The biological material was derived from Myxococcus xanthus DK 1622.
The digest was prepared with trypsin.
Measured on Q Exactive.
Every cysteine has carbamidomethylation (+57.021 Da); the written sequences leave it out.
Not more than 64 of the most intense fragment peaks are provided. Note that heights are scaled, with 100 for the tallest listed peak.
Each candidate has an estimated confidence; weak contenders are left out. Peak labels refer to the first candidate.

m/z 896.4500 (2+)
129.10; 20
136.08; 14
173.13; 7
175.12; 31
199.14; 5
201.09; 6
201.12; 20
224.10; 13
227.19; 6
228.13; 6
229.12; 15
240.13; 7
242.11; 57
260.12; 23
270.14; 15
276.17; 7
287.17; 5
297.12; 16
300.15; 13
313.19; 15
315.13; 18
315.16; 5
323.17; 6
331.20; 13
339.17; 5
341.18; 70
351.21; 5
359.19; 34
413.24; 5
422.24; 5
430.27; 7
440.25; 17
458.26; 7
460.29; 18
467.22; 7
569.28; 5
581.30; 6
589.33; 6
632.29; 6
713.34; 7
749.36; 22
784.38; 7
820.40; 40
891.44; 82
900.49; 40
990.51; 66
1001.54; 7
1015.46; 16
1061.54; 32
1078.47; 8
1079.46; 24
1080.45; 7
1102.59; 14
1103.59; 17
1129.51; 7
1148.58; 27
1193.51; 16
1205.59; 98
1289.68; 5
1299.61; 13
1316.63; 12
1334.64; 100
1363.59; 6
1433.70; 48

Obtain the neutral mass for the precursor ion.
Neutral mass: 1790.885 Da; formula: (m/z − 1.00728) × 2.

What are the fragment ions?
175.12 -> y1 +R, 276.17 -> y2 +T, 460.29 -> y4 +AL, 589.33 -> y5 +E, 749.36 -> y6 +C, 820.40 -> y7 +A, 891.44 -> y8 +A, 990.51 -> y9 +V, 1061.54 -> y10 +A, 1148.58 -> y11 +S, 1205.59 -> y12 +G, 1334.64 -> y13 +E, 1433.70 -> y14 +V, 260.12 -> b3 +AST, 359.19 -> b4 +V, 458.26 -> b5 +V, 1316.63 -> y13-H2O, 242.11 -> b3-H2O, 341.18 -> b4-H2O, 440.25 -> b5-H2O, 713.34 -> b8-H2O, 784.38 -> b9-H2O, 331.20 -> a4, 430.27 -> a5, 173.13 -> TV-CO internal, 199.14 -> VV internal, 201.09 -> EA internal, 201.12 -> TV internal, 229.12 -> VE internal, 313.19 -> AVAA internal

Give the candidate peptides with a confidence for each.
ASTVVEGSAVAACEALTR, 0.99